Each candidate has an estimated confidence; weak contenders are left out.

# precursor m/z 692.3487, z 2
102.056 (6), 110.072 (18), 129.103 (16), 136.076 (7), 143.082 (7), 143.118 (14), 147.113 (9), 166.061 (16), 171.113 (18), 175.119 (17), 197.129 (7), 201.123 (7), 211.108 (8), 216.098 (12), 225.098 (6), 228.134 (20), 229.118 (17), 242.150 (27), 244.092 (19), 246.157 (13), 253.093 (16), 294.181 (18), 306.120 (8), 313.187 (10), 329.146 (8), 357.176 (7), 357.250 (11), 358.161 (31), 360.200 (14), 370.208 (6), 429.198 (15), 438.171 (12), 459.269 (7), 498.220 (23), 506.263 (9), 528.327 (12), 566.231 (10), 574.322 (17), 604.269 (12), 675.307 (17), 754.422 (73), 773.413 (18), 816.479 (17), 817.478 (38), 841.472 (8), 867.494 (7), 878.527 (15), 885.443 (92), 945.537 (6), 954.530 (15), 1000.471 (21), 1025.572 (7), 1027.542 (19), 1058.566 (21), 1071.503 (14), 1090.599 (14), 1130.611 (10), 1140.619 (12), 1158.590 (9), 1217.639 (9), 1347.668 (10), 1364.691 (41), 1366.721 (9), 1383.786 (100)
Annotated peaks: 102.056 (imm(E)), 143.118 (a2), 171.113 (b2), 175.119 (y1), 242.150 (b3), 244.092 (int GGE), 246.157 (y2), 313.187 (b4), 329.146 (int AAAD), 604.269 (y6), 675.307 (y7), 885.443 (y9), 1000.471 (y10), 1071.503 (y11)
Candidate peptides:
1. GIAAADPIAGGEDAR (0.99)
Mods: none | Formula: C57H94N18O22 | Explained intensity: 26% | From protein: TPR repeat-containing protein (SMACR_07281, A0A8S8ZLY3) | Location: 689-703 | Order not shown by the fragments: G1-I2, P7-I8, G10-D13

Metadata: The analysed material came from Sordaria macrospora. Recorded for this sample: material: mycelium; medium: biomalt maize medium (BMM), liquid; time: 3 days growth; extract: anti-TagRFP-T pulldown, in-gel tryptic digest. The digestion used trypsin. Recorded on Q Exactive HF. Fragment m/z values are singly charged equivalents where a charge could be assigned, and as recorded otherwise.